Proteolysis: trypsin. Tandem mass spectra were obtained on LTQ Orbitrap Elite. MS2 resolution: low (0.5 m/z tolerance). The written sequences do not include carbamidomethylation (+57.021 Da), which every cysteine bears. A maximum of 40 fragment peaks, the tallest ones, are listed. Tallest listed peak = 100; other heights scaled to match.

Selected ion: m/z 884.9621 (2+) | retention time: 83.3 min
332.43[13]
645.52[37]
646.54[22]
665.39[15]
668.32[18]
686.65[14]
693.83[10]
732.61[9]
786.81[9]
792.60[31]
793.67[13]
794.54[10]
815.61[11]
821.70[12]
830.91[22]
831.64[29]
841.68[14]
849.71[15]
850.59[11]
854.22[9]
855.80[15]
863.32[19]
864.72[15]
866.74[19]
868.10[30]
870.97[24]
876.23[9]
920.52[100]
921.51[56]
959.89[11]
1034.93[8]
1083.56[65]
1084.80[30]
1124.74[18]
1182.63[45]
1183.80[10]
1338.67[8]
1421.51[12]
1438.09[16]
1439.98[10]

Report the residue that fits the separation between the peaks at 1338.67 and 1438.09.
The difference is 99.42, which corresponds to valine (V), residue mass 99.07.

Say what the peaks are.
- y3 +QGK, 332.43
- y6 +DVV, 645.52
- y7 +F, 792.60
- y9 +GA, 920.52
- y10 +Y, 1083.56
- y11 +V, 1182.63
- y16++, 841.68
- b7, 686.65
- b8 +Y, 849.71
- b11 +GAF, 1124.74
- b13 +DV, 1338.67
- b14 +V, 1438.09
- b7-H2O, 668.32
- b8-H2O, 831.64
- p-H2O++, 876.23
- y7 M+1, 793.67
- y9 M+1, 921.51
- y11 M+1, 1183.80

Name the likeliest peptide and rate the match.
SVAESIVYGAFDVVQGK
Chance of being right: 99%